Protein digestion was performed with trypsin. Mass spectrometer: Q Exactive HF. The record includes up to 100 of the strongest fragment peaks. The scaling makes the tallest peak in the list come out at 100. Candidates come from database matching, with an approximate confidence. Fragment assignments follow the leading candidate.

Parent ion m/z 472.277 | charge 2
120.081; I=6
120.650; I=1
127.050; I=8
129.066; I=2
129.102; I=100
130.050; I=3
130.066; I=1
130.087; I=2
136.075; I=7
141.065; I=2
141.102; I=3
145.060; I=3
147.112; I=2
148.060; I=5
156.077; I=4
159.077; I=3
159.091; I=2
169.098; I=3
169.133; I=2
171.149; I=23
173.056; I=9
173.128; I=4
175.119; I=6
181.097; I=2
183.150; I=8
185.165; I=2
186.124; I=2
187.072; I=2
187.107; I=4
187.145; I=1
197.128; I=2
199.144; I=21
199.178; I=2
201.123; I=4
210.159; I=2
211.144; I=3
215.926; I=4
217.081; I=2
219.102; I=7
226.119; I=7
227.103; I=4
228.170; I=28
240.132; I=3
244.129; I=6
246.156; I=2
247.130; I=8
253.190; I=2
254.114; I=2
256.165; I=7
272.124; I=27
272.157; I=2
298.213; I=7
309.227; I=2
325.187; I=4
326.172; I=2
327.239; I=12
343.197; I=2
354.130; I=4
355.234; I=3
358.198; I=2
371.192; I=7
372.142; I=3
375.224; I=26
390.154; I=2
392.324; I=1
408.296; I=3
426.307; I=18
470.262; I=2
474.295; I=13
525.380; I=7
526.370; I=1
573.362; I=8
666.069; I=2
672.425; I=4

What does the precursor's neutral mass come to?
942.539 Da, found by subtracting 1.00728 from the m/z and multiplying the difference by 2.

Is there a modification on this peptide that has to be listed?
Negative.

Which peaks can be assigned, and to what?
148.06,y1 +E
247.13,y2 +V
375.22,y3 +K
474.30,y4 +V
573.36,y5 +V
672.43,y6 +V
173.06,b2 +GD
272.12,b3 +V
371.19,b4 +V
470.26,b5 +V
130.05,y1-H2O
358.20,y3-NH3
254.11,b3-H2O
145.06,a2
244.13,a3
343.20,a4
298.21,internal-VVV
327.24,internal-VVK
426.31,internal-VVVK

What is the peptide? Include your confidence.
GDVVVVKVE [high, 99%]

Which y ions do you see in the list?
y1, y2, y3, y4, y5 and y6.

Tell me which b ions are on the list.
b2, b3, b4 and b5.